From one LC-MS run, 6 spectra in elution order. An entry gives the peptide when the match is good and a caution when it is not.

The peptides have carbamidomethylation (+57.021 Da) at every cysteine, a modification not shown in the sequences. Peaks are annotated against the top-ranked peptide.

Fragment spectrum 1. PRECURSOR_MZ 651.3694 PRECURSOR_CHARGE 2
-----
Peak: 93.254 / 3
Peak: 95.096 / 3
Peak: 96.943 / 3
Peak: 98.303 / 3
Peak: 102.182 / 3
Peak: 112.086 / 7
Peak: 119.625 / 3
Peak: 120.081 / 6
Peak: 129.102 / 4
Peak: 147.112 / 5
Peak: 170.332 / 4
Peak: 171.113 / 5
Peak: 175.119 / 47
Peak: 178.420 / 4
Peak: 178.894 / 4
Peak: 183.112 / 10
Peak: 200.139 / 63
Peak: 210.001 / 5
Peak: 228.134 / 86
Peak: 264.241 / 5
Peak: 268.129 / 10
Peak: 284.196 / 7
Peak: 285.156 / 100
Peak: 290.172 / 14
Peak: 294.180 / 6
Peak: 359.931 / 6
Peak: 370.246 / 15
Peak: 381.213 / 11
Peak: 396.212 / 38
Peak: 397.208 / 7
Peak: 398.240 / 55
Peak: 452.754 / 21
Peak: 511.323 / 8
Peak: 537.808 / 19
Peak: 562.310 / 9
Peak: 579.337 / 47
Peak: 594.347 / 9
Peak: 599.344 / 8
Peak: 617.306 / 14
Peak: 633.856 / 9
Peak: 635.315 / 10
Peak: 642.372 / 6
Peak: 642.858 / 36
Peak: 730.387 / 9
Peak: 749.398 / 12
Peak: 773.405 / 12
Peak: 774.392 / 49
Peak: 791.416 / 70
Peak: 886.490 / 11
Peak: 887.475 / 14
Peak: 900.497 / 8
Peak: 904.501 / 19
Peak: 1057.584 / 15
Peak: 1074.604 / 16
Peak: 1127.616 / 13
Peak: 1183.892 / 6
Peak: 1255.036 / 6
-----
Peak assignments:
| m/z | ion |
|---|---|
| 175.119 | y1 |
| 579.337 | y4 |
| 791.416 | y6 |
| 396.212 | y6(2+) |
| 904.501 | y7 |
| 452.754 | y7(2+) |
| 1074.604 | y9 |
| 537.808 | y9(2+) |
| 594.347 | y10(2+) |
| 228.134 | b2 |
| 285.156 | b3 |
| 398.240 | b4 |
| 511.323 | b5 |
| 1127.616 | b10 |
| 562.310 | y4-17 |
| 773.405 | y6-18 |
| 774.392 | y6-17 |
| 886.490 | y7-18 |
| 887.475 | y7-17 |
| 1057.584 | y9-17 |
| 268.129 | b3-17 |
| 381.213 | b4-17 |
| 200.139 | a2 |
| 370.246 | a4 |
| 642.858 | precursor-17(2+) |
| 171.113 | internal LG |
| 284.196 | internal LGI |
| 617.306 | internal PDTFR |
| 112.086 | immonium R-17 |
| 120.081 | immonium F |
Top candidate: NLGIIPDTFRR, probability 0.99
Protein: UDP-N-acetylglucosamine 1-carboxyvinyltransferase (murA, A0A2G9IGI1); Residues: 265-275; Observed mass: 1300.724 Da

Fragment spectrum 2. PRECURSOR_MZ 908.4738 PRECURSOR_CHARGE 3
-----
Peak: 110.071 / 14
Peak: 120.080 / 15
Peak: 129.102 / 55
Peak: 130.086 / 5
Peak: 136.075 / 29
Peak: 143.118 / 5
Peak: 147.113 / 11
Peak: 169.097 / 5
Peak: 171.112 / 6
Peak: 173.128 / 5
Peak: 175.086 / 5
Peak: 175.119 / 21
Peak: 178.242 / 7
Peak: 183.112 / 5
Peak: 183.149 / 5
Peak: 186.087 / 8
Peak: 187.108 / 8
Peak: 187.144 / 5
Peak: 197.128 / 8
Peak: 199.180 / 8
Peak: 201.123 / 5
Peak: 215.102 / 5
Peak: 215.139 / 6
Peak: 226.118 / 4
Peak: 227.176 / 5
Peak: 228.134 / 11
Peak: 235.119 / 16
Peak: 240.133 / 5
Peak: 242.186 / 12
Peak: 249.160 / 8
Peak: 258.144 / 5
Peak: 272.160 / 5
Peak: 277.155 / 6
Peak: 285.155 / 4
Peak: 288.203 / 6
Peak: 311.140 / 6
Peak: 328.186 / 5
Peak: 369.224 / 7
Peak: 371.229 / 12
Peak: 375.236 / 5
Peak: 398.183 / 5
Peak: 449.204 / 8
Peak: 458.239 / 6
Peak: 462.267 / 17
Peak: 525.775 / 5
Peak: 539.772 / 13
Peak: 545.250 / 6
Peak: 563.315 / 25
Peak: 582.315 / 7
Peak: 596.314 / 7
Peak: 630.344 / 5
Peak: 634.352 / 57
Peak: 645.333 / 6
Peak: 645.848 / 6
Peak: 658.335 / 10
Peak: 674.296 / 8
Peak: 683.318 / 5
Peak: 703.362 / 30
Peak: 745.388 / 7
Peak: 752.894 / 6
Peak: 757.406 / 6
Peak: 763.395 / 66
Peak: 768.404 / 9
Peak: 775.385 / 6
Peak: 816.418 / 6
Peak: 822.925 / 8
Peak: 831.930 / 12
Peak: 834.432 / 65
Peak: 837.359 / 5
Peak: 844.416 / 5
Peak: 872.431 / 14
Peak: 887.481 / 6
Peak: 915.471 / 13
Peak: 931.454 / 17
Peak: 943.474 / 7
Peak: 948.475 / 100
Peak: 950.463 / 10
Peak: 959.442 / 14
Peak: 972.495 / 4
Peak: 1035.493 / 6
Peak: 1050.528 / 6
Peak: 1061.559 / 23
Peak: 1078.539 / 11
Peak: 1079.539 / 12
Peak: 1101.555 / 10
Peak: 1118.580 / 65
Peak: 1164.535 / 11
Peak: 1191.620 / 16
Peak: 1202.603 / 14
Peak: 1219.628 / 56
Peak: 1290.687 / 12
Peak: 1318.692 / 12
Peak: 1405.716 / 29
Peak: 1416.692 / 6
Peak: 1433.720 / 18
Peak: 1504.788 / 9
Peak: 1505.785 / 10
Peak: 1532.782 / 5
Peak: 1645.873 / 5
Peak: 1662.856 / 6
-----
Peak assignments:
| m/z | ion |
|---|---|
| 175.119 | y1 |
| 288.203 | y2 |
| 375.236 | y3 |
| 462.267 | y4 |
| 563.315 | y5 |
| 634.352 | y6 |
| 763.395 | y7 |
| 834.432 | y8 |
| 948.475 | y9 |
| 1061.559 | y10 |
| 1118.580 | y11 |
| 1219.628 | y12 |
| 1318.692 | y13 |
| 1433.720 | y14 |
| 1532.782 | y15 |
| 1645.873 | y16 |
| 242.186 | b2 |
| 371.229 | b3 |
| 768.404 | b6 |
| 915.471 | b7 |
| 458.239 | b7(2+) |
| 1078.539 | b8 |
| 539.772 | b8(2+) |
| 1191.620 | b9 |
| 596.314 | b9(2+) |
| 1290.687 | b10 |
| 645.848 | b10(2+) |
| 1405.716 | b11 |
| 703.362 | b11(2+) |
| 1504.788 | b12 |
| 752.894 | b12(2+) |
| 1662.856 | b14 |
| 831.930 | b14(2+) |
| 745.388 | y7-18 |
| 816.418 | y8-18 |
| 931.454 | y9-17 |
| 1101.555 | y11-17 |
| 1202.603 | y12-17 |
| 1416.692 | y14-17 |
| 822.925 | b14-18(2+) |
| 972.495 | b17-17(2+) |
| 887.481 | a7 |
| 143.118 | internal GL-28 |
| 171.112 | internal GL |
| 173.128 | internal VT-28 |
| 183.112 | internal VT-18 |
| 186.087 | internal NA |
| 187.108 | internal VD-28 |
| 201.123 | internal VT |
| 215.102 | internal VD |
| 228.134 | internal LN |
| 235.119 | internal PH |
| 240.133 | internal KE-18 |
| 249.160 | internal YL-28 |
| 258.144 | internal KE |
| 272.160 | internal TGL |
| 277.155 | internal YL |
| 285.155 | internal GLN |
| 311.140 | internal FY |
| 328.186 | internal LVD |
| 398.183 | internal YPH |
| 545.250 | internal YPHF |
| 658.335 | internal PHFYL |
| 757.406 | internal PHFYLV |
| 110.071 | immonium H |
| 120.080 | immonium F |
| 136.075 | immonium Y |
| 1079.539 | b8+i |
| 1505.785 | b12+i |
Top candidate: LKEYPHFYLVDVTGLNAEATSSLR, probability 0.99
Observed mass: 2722.400 Da

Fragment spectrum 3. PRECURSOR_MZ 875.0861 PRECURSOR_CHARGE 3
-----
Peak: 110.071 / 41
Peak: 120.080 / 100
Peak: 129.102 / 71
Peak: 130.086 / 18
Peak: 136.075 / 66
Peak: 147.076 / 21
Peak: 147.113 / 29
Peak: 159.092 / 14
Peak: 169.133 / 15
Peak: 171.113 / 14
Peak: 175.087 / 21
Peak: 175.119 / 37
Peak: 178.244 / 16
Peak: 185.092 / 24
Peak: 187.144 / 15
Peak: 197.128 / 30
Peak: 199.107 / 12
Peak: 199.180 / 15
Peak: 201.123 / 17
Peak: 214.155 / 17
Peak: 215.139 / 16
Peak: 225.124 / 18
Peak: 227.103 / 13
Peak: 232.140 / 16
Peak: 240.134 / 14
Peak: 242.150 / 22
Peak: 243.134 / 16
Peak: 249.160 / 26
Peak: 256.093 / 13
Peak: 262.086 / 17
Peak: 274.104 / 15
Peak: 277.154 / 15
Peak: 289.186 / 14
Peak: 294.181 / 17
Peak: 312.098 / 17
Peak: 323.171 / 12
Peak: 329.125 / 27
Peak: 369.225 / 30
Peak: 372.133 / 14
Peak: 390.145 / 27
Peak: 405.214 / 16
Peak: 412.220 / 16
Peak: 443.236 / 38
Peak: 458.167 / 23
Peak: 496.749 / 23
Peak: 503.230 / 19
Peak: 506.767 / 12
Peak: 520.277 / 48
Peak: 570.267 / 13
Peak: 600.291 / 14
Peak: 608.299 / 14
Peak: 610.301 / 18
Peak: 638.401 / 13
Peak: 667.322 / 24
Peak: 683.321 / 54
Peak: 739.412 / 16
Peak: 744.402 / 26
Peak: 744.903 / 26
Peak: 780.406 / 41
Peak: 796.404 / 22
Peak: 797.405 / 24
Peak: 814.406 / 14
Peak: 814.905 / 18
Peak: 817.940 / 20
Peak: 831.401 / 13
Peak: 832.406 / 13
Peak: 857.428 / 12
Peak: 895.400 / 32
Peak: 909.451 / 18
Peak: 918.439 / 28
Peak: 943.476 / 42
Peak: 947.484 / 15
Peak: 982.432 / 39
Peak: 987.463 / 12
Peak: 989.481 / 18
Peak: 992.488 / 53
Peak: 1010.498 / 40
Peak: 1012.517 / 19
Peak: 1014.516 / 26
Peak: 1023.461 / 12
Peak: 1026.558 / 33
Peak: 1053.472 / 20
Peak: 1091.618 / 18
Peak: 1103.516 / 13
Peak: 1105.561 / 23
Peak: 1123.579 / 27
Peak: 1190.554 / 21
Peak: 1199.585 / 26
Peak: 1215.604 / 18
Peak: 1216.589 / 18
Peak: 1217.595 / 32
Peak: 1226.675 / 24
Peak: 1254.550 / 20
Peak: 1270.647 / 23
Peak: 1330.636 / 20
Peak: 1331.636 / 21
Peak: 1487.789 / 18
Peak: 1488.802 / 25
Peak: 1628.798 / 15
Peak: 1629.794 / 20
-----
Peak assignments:
| m/z | ion |
|---|---|
| 147.113 | y1 |
| 294.181 | y2 |
| 520.277 | y4 |
| 895.400 | y8 |
| 982.432 | y9 |
| 1053.472 | y10 |
| 1254.550 | y12 |
| 610.301 | b5 |
| 667.322 | b6 |
| 780.406 | b7 |
| 909.451 | b8 |
| 1010.498 | b9 |
| 1123.579 | b10 |
| 1270.647 | b11 |
| 129.102 | y1-18 |
| 130.086 | y1-17 |
| 277.154 | y2-17 |
| 405.214 | y3-18 |
| 831.401 | y8-64 |
| 1103.516 | y11-64 |
| 992.488 | b9-18 |
| 496.749 | b9-18(2+) |
| 1105.561 | b10-18 |
| 262.086 | internal GGM(+15.99) |
| 110.071 | immonium H |
| 120.080 | immonium F |
| 832.406 | y8-64+i |
Top candidate: VMHELGIETLFVSNASGGM(+15.99)NPEFK, probability 0.99
Observed mass: 2622.236 Da

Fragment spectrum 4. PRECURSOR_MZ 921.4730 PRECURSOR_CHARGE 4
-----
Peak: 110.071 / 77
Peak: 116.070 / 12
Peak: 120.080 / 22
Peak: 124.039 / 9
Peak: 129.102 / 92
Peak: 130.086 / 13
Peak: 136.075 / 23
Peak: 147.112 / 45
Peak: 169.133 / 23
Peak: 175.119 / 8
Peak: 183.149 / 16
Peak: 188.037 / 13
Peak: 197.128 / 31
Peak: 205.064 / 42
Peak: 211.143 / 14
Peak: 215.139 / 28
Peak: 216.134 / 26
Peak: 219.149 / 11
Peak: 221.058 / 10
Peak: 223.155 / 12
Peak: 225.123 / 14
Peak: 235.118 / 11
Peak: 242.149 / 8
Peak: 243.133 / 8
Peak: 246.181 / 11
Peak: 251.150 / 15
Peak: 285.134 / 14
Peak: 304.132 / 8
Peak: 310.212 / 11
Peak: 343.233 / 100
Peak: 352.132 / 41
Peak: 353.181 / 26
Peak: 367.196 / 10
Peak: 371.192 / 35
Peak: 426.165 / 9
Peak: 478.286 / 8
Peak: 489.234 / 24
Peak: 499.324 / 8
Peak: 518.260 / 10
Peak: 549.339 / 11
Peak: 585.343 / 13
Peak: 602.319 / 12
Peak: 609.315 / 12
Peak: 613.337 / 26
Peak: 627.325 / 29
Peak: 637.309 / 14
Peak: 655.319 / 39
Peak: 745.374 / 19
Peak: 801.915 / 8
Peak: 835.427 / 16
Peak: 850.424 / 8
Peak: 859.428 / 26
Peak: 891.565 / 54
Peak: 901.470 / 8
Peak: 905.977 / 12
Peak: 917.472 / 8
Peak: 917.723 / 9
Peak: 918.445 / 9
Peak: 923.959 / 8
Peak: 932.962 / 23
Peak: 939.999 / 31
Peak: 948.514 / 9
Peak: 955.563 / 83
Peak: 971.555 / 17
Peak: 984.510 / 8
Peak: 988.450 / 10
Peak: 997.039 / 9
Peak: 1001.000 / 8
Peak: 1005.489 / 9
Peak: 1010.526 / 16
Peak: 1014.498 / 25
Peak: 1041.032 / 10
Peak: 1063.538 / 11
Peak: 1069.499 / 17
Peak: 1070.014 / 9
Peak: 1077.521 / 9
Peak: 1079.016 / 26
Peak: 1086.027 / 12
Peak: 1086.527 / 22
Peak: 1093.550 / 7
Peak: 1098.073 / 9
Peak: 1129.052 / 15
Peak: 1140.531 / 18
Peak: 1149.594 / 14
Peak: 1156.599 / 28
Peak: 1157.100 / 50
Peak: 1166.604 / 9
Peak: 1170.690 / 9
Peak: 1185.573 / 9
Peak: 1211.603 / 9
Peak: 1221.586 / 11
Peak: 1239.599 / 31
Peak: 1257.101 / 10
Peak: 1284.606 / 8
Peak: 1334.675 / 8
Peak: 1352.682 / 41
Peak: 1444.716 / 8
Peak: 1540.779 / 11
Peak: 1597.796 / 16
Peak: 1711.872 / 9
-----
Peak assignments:
| m/z | ion |
|---|---|
| 147.112 | y1 |
| 246.181 | y2 |
| 343.233 | y3 |
| 499.324 | y5 |
| 955.563 | y9 |
| 478.286 | y9(2+) |
| 1170.690 | y11 |
| 602.319 | y16(3+) |
| 243.133 | b2 |
| 371.192 | b3 |
| 518.260 | b4 |
| 655.319 | b5 |
| 1069.499 | b9 |
| 1140.531 | b10 |
| 1086.027 | b18(2+) |
| 1257.101 | b21(2+) |
| 129.102 | y1-18 |
| 130.086 | y1-17 |
| 891.565 | y9-64 |
| 1711.872 | y30-18(2+) |
| 225.123 | b2-18 |
| 353.181 | b3-18 |
| 637.309 | b5-18 |
| 1077.521 | b18-17(2+) |
| 215.139 | a2 |
| 627.325 | a5 |
| 304.132 | internal VM(+15.99)G |
| 310.212 | internal PIV |
| 426.165 | internal DFY |
| 613.337 | internal PIVM(+15.99)GV |
| 110.071 | immonium H |
| 120.080 | immonium F |
| 136.075 | immonium Y |
| 1086.527 | b18(2+)+i |
Top candidate: EIQFHPTTDAILHIDFYEVNESKPIVM(+15.99)GVPVK, probability 0.90
Protein: Large ribosomal subunit protein bL25 (rplY, A0A2M8TU77); Residues: 81-112; Observed mass: 3681.863 Da

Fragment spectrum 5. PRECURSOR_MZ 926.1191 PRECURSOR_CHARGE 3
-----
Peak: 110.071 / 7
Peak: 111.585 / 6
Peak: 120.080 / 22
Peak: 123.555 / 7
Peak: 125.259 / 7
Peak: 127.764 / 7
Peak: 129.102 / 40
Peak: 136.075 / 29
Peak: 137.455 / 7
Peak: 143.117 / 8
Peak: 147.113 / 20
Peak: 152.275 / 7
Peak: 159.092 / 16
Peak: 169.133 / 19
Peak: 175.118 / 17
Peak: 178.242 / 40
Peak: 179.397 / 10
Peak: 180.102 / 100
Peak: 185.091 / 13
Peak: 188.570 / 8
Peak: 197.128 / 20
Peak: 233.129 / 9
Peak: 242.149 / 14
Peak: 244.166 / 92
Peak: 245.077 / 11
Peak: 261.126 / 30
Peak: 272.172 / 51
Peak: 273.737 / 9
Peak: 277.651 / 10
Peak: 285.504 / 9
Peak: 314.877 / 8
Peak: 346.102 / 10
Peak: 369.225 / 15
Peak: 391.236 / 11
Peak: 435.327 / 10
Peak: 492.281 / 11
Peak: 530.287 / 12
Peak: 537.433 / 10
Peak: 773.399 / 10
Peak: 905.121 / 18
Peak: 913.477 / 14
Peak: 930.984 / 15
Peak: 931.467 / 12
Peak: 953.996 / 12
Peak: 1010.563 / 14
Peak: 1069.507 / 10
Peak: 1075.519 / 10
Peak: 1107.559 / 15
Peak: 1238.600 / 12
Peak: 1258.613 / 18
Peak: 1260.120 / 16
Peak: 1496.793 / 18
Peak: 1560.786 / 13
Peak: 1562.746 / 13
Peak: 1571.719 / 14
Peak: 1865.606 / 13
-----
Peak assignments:
| m/z | ion |
|---|---|
| 147.113 | y1 |
| 244.166 | y2 |
| 391.236 | y3 |
| 492.281 | y4 |
| 1010.563 | y8 |
| 1560.786 | y13 |
| 1258.613 | y21(2+) |
| 261.126 | b2 |
| 129.102 | y1-18 |
| 197.128 | b2-64 |
| 233.129 | a2 |
| 120.080 | immonium F |
| 136.075 | immonium Y |
| 159.092 | immonium W |
Top candidate: LM(+15.99)NDADLQWLGMM(+15.99)SKLEYLTFPK, probability 0.55; else LM(+15.99)NDADLQWLGM(+15.99)MSKLEYLTFPK, probability 0.35
The peaks do not settle the modification site.
Protein: Uncharacterized protein (CUB97_08005, A0A2D3M5J7); Residues: 99-121; Observed mass: 2775.335 Da

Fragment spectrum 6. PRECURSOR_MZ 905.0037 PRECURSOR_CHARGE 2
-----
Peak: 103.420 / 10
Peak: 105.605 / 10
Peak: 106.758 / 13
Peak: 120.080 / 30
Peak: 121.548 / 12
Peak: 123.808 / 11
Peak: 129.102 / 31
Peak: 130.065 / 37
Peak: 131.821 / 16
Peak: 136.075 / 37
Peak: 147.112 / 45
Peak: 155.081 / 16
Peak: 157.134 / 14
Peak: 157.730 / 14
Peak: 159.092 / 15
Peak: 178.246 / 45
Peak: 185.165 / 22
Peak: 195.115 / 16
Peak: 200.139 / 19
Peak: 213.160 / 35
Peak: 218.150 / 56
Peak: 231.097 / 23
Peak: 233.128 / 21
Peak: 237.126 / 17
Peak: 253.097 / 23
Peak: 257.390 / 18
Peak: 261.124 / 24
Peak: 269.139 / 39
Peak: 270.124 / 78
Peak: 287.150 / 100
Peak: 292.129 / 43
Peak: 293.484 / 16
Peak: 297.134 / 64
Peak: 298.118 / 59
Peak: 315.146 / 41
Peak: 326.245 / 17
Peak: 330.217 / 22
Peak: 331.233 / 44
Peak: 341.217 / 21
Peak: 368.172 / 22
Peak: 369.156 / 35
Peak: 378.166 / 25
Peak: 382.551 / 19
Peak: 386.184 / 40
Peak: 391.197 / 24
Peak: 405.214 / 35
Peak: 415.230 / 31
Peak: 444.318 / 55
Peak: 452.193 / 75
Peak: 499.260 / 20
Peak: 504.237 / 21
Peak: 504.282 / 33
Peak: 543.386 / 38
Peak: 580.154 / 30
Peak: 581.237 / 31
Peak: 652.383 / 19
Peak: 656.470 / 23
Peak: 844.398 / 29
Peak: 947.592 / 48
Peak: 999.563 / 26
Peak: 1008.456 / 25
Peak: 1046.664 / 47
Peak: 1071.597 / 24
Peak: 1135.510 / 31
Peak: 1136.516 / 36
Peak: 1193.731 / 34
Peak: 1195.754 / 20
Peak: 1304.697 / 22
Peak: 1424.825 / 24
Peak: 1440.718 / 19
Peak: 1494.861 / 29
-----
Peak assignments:
| m/z | ion |
|---|---|
| 147.112 | y1 |
| 218.150 | y2 |
| 331.233 | y3 |
| 444.318 | y4 |
| 543.386 | y5 |
| 656.470 | y6 |
| 947.592 | y8 |
| 1046.664 | y9 |
| 1193.731 | y10 |
| 1494.861 | y13 |
| 315.146 | b2 |
| 386.184 | b3 |
| 129.102 | y1-18 |
| 200.139 | y2-18 |
| 297.134 | b2-18 |
| 298.118 | b2-17 |
| 368.172 | b3-18 |
| 369.156 | b3-17 |
| 844.398 | b7-18 |
| 1008.456 | b8-17 |
| 1135.510 | b9-18 |
| 287.150 | a2 |
| 185.165 | internal IV-28 |
| 213.160 | internal IV |
| 231.097 | internal TE |
| 292.129 | internal YQ |
| 326.245 | internal IVL |
| 341.217 | internal QIV |
| 378.166 | internal TEF |
| 391.197 | internal VYQ |
| 405.214 | internal YQI |
| 504.282 | internal VYQI |
| 120.080 | immonium F |
| 136.075 | immonium Y |
| 159.092 | immonium W |
| 1136.516 | b9-18+i |
Top candidate: QWATEFVYQIVLLAK, probability 0.99
Observed mass: 1807.993 Da

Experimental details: organism=Prevotella intermedia ATCC 25611 = DSM 20706. Sample conditions: strain: ATCC 25611; medium: brain-heart infusion and tryptic soy broth with hemin, vitamin K and cysteine; time: 24 h growth. Digestion of the proteins employed trypsin. MS instrument: Orbitrap Fusion Lumos.